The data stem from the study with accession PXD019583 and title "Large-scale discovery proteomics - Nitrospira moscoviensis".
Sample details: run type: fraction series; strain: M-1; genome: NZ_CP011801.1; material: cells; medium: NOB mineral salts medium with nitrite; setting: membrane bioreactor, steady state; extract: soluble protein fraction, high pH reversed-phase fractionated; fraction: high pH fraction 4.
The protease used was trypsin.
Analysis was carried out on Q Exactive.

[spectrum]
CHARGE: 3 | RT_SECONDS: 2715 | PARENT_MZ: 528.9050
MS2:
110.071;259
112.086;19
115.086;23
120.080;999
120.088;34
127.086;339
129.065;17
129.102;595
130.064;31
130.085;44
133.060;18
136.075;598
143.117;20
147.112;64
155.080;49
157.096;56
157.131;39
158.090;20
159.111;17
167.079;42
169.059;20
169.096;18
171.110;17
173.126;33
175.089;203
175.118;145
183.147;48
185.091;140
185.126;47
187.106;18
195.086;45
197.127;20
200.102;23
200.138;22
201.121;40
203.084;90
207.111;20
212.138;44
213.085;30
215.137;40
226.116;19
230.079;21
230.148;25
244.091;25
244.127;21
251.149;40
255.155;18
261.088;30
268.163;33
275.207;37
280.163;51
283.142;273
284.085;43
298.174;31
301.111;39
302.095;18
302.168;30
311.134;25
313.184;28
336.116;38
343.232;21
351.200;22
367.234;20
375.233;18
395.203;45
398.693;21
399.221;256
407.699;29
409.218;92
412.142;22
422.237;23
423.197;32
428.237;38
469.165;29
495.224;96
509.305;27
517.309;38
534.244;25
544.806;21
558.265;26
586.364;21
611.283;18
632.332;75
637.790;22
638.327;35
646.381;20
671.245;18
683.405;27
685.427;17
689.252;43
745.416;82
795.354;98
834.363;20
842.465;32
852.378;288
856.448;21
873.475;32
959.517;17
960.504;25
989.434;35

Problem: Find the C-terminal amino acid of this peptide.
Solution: Arginine [R].

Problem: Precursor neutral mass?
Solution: 1583.693 Da, where the mass equals 3 times (m/z − 1.00728).

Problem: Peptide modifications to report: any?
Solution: None to report.

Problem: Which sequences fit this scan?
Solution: FYGDLHGPSSDAYR, probability 99%

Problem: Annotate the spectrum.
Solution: 110.071 [Imm-H], 112.086 [Imm-R-17], 120.080 [Imm-F], 127.086 [int GP-28], 136.075 [Imm-Y], 155.080 [int GP], 157.096 [int PS-28], 158.090 [y1-17], 167.079 [int PS-18], 175.118 [y1], 185.091 [int PS], 195.086 [int HG], 251.149 [int LH], 283.142 [a2], 311.134 [b2], 336.116 [int YGD], 409.218 [y3], 423.197 [int GDLH], 495.224 [y9^2], 611.283 [y5], 637.790 [y12^2], 795.354 [y7], 834.363 [y8-18], 852.378 [y8], 989.434 [y9]